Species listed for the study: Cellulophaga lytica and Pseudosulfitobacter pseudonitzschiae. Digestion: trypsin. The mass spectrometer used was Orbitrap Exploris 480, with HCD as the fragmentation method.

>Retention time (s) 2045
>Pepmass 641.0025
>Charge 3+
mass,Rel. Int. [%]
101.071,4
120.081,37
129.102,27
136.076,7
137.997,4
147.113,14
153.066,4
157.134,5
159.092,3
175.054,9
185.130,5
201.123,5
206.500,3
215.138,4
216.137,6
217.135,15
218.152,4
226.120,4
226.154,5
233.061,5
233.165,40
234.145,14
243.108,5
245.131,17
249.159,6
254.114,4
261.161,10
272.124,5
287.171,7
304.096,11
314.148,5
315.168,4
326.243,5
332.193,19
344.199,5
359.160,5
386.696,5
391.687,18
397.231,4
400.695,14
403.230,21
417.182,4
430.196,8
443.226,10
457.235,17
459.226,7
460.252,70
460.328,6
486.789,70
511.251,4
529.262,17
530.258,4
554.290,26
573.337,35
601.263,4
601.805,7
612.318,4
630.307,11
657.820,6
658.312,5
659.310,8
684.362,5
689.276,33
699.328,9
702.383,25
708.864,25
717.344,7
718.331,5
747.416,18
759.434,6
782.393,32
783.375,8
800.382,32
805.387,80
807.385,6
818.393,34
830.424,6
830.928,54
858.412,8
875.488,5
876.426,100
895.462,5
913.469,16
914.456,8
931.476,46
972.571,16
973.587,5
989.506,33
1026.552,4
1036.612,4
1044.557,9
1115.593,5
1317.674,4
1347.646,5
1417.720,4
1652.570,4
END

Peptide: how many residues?
17 residues long.

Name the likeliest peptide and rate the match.
* FLPFVDDDPKSAEIISK: 0.99

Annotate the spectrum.
  120.081 immonium F
  129.102 y1-18
  147.113 y1
  216.137 y2-18
  233.165 a2
  234.145 y2
  261.161 b2
  287.171 internal KSA
  344.199 internal PFV
  459.226 internal PFVD
  486.789 y9^2
  601.805 y11^2
  657.820 b12-18^2
  658.312 b12-17^2
  689.276 internal PFVDDD
  708.864 y13^2
  747.416 y7
  782.393 y14^2
  830.928 y15^2
  972.571 y9
  1317.674 y12

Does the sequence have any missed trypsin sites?
Yes; the enzyme missed 1, after K10.

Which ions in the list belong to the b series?
b2.